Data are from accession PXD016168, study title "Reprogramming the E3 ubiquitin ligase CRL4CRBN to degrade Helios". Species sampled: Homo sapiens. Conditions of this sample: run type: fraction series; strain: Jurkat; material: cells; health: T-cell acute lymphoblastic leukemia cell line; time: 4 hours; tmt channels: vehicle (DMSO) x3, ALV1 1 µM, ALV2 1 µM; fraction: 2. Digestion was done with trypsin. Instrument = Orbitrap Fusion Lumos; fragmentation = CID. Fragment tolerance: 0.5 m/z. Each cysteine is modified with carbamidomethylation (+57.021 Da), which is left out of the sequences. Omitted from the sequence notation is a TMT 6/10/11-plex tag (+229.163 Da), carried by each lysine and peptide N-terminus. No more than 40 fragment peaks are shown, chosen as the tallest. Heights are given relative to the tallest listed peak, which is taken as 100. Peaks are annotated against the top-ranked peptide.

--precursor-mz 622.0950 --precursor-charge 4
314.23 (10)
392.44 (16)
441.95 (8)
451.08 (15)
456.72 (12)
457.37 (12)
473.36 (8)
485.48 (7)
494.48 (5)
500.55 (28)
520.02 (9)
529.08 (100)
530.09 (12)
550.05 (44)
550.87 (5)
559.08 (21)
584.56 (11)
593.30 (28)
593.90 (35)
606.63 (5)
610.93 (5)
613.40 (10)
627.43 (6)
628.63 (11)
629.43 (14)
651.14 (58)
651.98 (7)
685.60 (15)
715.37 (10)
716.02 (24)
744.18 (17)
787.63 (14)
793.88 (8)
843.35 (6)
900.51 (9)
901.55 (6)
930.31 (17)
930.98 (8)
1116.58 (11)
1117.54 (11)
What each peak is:
473.36 y2 +PK
627.43 y4 +PG
314.23 y4 2+
392.44 y5 2+ +R
456.72 y6 2+ +E
529.08 y8 2+ +GS
593.30 y9 2+ +E
628.63 y10 2+ +A
685.60 y11 2+ +L
793.88 y13 2+ +SE
1116.58 b8
651.14 b10 2+ +LA
715.37 b11 2+ +E
744.18 b12 2+ +G
787.63 b13 2+ +S
930.31 b15 2+ +ER
500.55 y12 3+ or y7 2+
900.51 b6 or y15 2+
Suggested sequence: VLEDTLSELAEGSERPGPK - high, 99%
Mods: only the fixed ones | Elemental formula: C102[13C]8H183N25[15N]2O37 | Calculated monoisotopic mass: 2484.3477 Da | Protein: Calcineurin-binding protein cabin-1 (CABIN1, Q9Y6J0) | Measured neutral mass: 2484.351 Da | Residues whose order the peaks leave open: V1-L6, S7-E8, P16-G17, P18-K19